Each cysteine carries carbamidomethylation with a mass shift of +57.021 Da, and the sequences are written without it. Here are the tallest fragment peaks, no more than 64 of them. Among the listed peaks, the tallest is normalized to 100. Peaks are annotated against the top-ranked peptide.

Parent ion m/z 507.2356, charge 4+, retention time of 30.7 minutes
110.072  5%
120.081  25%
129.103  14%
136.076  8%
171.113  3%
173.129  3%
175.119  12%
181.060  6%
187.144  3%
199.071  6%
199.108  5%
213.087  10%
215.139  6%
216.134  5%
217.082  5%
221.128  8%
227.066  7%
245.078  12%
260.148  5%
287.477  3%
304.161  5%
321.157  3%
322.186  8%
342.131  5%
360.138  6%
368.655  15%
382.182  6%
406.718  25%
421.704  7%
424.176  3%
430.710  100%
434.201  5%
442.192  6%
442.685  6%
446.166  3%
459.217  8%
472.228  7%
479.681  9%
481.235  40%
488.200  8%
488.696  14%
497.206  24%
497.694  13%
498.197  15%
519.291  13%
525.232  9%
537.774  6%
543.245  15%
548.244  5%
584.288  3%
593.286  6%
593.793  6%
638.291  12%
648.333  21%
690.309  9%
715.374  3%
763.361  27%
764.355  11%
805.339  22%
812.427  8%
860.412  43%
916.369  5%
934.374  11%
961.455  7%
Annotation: 175.119 y1 +R | 304.161 y2 +E | 519.291 y4 +SK | 260.148 y4(2+) | 648.333 y5 +E | 763.361 y6 +D | 382.182 y6(2+) | 860.412 y7 +P | 430.710 y7(2+) | 287.477 y7(3+) | 961.455 y8 +T | 481.235 y8(2+) | 321.157 y8(3+) | 537.774 y9(2+) +L | 245.078 b2 +ED | 421.704 y7-18(2+) | 472.228 y8-18(2+) | 593.286 y10-18(2+) | 227.066 b2-18 | 442.192 b4-18 | 543.245 b5-18 | 690.309 b6-18 | 805.339 b7-18 | 934.374 b8-18 | 217.082 a2 | 171.113 int TP-28 | 187.144 int LT-28 | 199.108 int TP | 213.087 int PD | 215.139 int LT | 216.134 int SK | 342.131 int PDE | 120.081 Imm-F | 593.793 y10-18(2+) isotope
Proposed sequence: EDSKTFDQ[Deamidated]LTPDESKER (confidence 0.90); alternatively EDSKTFDQLTPDESKER at M+1 (confidence 0.05)
The extra dalton could be deamidation or an isotope peak.
Calculated mass: 2024.9175 Da
Error: -2.1 ppm
Bonds covered: 9 of 16
Precursor neutral mass: 2024.913 Da

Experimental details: Taxonomy: Homo sapiens. Digestion of the proteins employed trypsin. Method used for fragmentation: HCD.